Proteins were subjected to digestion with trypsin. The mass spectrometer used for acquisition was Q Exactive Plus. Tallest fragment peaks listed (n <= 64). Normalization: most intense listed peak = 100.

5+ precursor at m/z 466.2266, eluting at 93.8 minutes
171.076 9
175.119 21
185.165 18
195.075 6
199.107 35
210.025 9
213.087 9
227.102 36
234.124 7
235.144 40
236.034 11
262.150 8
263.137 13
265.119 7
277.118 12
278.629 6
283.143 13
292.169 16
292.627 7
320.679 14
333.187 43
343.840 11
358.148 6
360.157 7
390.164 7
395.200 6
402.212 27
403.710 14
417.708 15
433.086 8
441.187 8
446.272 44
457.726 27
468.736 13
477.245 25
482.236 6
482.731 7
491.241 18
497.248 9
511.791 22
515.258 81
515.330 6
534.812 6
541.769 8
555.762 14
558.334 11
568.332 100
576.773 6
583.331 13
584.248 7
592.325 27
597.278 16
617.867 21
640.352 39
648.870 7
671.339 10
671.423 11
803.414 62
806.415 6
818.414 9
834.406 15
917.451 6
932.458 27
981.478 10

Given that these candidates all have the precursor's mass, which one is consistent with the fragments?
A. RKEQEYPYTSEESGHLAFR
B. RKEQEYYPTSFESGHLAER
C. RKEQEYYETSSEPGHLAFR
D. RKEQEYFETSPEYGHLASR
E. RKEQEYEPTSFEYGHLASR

D, peptide RKEQEYFETSPEYGHLASR. Ion types: b and y; matched: 4 for A, 4 for B, 4 for C, 18 for D and 15 for E.

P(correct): 99%
What each peak is: 175.119 y1, 199.107 internal PE-CO, 227.102 internal PE, 262.150 y2, 277.118 internal FE, 292.169 y5++, 320.679 y6++, 333.187 y3, 343.840 y9+++, 358.148 internal YGH, 390.164 internal PEY, 402.212 y7++, 417.708 b6++, 446.272 y4, 457.726 y8-H2O++, 482.236 b7-H2O++, 482.731 b7-NH3++, 491.241 b7++, 515.258 y9++, 555.762 b8++, 583.331 y5, 584.248 internal PEYGH, 597.278 b9-H2O++, 640.352 y6, 803.414 y7, 806.415 a6, 834.406 b6, 932.458 y8, 981.478 b7